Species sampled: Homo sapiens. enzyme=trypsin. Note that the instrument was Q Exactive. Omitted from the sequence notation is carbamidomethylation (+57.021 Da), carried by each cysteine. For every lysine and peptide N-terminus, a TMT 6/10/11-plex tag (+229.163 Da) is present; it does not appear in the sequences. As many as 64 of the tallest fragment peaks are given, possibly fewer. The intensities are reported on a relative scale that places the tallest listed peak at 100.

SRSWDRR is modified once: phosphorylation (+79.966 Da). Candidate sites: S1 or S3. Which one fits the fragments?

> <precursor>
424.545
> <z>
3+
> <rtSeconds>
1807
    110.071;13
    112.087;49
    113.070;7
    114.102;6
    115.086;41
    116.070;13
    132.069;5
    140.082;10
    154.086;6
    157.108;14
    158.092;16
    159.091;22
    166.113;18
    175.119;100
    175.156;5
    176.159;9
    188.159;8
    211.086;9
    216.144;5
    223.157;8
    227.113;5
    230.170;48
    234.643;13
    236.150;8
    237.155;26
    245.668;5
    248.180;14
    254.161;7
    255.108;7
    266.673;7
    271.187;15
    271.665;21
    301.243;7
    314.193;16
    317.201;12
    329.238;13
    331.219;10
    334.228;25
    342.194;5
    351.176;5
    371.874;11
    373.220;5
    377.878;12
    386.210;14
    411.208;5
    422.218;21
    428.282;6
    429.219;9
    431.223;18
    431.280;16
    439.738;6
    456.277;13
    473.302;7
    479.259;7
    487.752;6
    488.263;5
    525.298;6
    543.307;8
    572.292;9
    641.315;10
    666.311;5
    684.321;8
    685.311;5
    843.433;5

The site that agrees with b(2)(2+) at 237.155, b(1) at 317.201 and b(2) at 473.302 is S3 and not S1. Localized to S3: SRS(+79.97)WDRR.

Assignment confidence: almost certain
Ions assigned: 112.087 is imm R-17 | 157.108 is y(1)-18 | 158.092 is y(1)-17 | 159.091 is imm W | 166.113 is y(2)(2+) | 175.119 is y(1) | 230.170 is cleaved tag | 237.155 is b(2)(2+) | 271.665 is b(3)-98(2+) | 314.193 is y(2)-17 | 317.201 is b(1) | 331.219 is y(2) | 351.176 is y(5)-98(2+) | 422.218 is b(5)-98(2+) | 429.219 is y(3)-17 | 456.277 is b(2)-17 | 473.302 is b(2) | 843.433 is b(5)-98